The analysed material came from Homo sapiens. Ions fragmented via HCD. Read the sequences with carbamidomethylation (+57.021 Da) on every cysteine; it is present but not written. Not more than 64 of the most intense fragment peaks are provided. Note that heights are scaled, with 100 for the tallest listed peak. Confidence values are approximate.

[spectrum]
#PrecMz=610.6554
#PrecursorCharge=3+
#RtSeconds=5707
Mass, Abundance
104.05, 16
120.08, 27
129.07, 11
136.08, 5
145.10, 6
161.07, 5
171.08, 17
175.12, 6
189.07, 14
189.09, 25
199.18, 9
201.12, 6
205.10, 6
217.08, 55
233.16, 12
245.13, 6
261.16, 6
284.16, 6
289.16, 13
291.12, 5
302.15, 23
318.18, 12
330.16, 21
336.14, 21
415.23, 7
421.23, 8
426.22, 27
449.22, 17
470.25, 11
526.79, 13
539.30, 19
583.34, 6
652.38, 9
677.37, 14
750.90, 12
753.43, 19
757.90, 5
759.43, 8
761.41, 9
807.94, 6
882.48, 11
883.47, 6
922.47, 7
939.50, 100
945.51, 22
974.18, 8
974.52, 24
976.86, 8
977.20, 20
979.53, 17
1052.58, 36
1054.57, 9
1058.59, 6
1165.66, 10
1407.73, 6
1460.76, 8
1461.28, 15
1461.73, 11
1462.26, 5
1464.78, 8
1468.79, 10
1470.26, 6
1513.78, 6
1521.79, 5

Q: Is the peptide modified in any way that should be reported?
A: The answer is no.

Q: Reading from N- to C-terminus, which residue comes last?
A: Residue: arginine (R).

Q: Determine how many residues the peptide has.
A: Length: 16 residues.

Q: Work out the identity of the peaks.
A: y1 +R (175.12), y2 +N (289.16), y3 +H (426.22), y4 +I (539.30), y5 +L (652.38), y6 +T (753.43), y7 +E (882.48), y8 +G (939.50), y8(2+) (470.25), y9 +I (1052.58), y9(2+) (526.79), y10 +L (1165.66), y10(2+) (583.34), y12(2+) +GM (677.37), y13(2+) +F (750.90), b2 +TD (217.08), b3 +I (330.16), y8-NH3 (922.47), a2 (189.09), internal-GM-CO (161.07), internal-GM (189.07), internal-FG (205.10), internal-IF-CO (233.16), internal-ML (245.13), internal-IF (261.16), internal-GML (302.15), internal-IFG (318.18), internal-FGM (336.14), internal-GMLI (415.23), internal-IFGM (449.22), immonium M (104.05), immonium F (120.08)

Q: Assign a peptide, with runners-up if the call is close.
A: TDIFGMLIGETLIHNR
Estimated probability: 0.99
Other possibilities: none close

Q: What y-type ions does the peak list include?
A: y1, y2, y3, y4, y5, y6, y7, y8, y9, y10, y12 and y13.

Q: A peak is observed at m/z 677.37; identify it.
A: m/z 677.37 is labelled y12(2+), which refers to the last 12 residues (GMLIGETLIHNR), charge 2+.